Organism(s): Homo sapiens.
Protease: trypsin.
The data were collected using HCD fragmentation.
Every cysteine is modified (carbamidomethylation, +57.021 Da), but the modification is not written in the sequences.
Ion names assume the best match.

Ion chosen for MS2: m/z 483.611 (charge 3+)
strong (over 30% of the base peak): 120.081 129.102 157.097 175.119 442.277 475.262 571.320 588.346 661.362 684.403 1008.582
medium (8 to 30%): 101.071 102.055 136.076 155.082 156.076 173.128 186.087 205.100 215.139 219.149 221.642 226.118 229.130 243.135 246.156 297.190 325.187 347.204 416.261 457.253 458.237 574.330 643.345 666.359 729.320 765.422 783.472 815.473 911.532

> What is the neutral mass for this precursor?
Take the m/z, subtract 1.00728, multiply what remains by 3, and you get 1447.811 Da.

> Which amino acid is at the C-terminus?
Arginine [R].

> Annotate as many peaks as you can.
y(1) +R (175.119), y(2) +A (246.156), y(4) +PV (442.277), y(4)^2+ (221.642), y(5) +E (571.320), y(6) +L (684.403), y(7) +V (783.472), y(9) +GA (911.532), y(10) +P (1008.582), b(2) +GV (157.097), b(9) (666.359), b(10) +V (765.422), y(2)-17 (229.130), a(2) (129.102), int PG (155.082), int GGA (186.087), int LE-28 (215.139), int PGA (226.118), int LE (243.135), int GAVP (325.187), immonium E (102.055)

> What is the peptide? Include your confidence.
GVGGAVPGAVLEPVAR
Estimated probability: 0.99

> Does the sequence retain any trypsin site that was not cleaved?
Missed cleavages: none.

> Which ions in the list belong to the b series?
b2, b9 and b10.